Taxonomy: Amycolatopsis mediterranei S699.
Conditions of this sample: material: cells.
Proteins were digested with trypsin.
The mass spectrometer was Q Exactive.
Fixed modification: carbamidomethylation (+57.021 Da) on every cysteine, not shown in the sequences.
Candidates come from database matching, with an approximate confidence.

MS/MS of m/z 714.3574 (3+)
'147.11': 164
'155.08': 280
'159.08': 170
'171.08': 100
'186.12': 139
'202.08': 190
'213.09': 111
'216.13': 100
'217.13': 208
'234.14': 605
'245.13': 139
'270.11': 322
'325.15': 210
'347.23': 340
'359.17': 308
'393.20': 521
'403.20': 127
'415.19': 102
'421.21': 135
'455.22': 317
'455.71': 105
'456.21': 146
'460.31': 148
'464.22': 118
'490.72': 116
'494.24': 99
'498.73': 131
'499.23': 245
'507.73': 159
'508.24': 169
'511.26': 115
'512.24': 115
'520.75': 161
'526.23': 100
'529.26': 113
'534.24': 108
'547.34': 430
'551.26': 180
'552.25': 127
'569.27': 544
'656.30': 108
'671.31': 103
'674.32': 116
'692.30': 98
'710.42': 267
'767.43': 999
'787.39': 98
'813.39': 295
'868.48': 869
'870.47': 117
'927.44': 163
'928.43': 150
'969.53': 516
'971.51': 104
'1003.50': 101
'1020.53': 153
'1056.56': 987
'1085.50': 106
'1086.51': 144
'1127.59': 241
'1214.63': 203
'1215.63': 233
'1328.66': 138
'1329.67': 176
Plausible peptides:
#1 GPDGKNPFNSASTTGYSLISK [99%]
Mods: none
Precursor error: +3.1 ppm
Explained intensity: 78%
Source protein: Dipeptide/oligopeptide ABC transporter periplasmic protein (RAM_41245, A0A9R0P5V1)
Observed mass: 2140.050 Da
Residues whose order the peaks leave open: G1-P2, G4-K5, P7-F8, G15-Y16
Peak annotations: 147.11 (y(1)), 234.14 (y(2)), 347.23 (y(3)), 460.31 (y(4)), 547.34 (y(5)), 767.43 (y(7)), 868.48 (y(8)), 969.53 (y(9)), 1056.56 (y(10)), 1127.59 (y(11)), 1214.63 (y(12)), 1328.66 (y(13)), 155.08 (b(2)), 270.11 (b(3)), 455.22 (b(5)), 569.27 (b(6)), 813.39 (b(8)), 927.44 (b(9)), 464.22 (b(9)++), 507.73 (b(10)++), 1085.50 (b(11)), 216.13 (y(2)-H2O), 551.26 (b(6)-H2O), 552.25 (b(6)-NH3), 325.15 (b(7)-NH3++), 455.71 (b(9)-NH3++), 498.73 (b(10)-H2O++), 499.23 (b(10)-NH3++), 534.24 (b(11)-H2O++), 159.08 (int. SA), 186.12 (int. GK), 202.08 (int. NS), 213.09 (int. PD), 217.13 (int. PF-CO), 245.13 (int. PF), 359.17 (int. NPF), 415.19 (int. DGKN), 421.21 (int. GYSL), 512.24 (int. PDGKN), 508.24 (b(10)++ isotope), 1086.51 (b(11) isotope), 1215.63 (y(12) isotope)